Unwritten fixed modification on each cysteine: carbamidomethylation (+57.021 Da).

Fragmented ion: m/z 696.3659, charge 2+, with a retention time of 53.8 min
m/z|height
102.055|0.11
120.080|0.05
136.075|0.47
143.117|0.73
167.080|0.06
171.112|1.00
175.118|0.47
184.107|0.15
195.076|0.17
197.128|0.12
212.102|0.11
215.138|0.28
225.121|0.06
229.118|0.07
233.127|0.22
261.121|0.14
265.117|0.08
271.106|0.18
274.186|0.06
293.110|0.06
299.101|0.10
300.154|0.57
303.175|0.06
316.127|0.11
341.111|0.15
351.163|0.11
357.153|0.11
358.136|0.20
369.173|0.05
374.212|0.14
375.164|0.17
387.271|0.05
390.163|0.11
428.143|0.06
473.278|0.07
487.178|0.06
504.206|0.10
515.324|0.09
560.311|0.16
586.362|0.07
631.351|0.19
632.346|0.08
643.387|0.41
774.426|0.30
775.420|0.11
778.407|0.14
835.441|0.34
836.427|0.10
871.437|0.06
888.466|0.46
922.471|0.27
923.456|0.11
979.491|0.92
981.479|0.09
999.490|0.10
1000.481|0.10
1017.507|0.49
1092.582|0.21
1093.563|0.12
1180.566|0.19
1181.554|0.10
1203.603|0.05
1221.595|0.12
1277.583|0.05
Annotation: 102.055: E immonium, 120.080: F immonium, 143.117: a2, 171.112: b2, 175.118: y1, 229.118: int VE, 300.154: b3, 303.175: y2, 374.212: y3, 473.278: y4, 560.311: y5, 631.351: y6, 778.407: y7, 835.441: y8, 922.471: y9, 979.491: y10, 1092.582: y11, 1203.603: y12-18
Assignment: AVEIGSGFASVAQR, 99%
Formula: C60H98N18O20 | Theoretical neutral mass: 1390.7205 Da | Matched intensity: 45% | Cleavages seen: 12 of 13 | Source protein: Chorismate synthase (aroC, A0A0K2GA01) | Stretches of unproven order: A1-V2
Likely co-fragmented peptide: NPYENMGAQLVR (2+, m/z 696.34): 212.102: b2, 274.186: y2, 375.164: b3, 387.271: y3, 504.206: b4, 515.324: y4, 586.362: y5, 643.387: y6, 774.426: y7, 888.466: y8, 1017.507: y9, 1180.566: y10

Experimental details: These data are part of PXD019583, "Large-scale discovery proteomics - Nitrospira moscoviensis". The sample was sourced from Nitrospira moscoviensis. Sample conditions: run type: fraction series; strain: M-1; genome: NZ_CP011801.1; material: cells; medium: NOB mineral salts medium with nitrite; setting: membrane bioreactor, steady state; extract: soluble protein fraction, high pH reversed-phase fractionated; fraction: high pH fraction 5. Digestion of the proteins employed trypsin. The mass spectrometer was Q Exactive.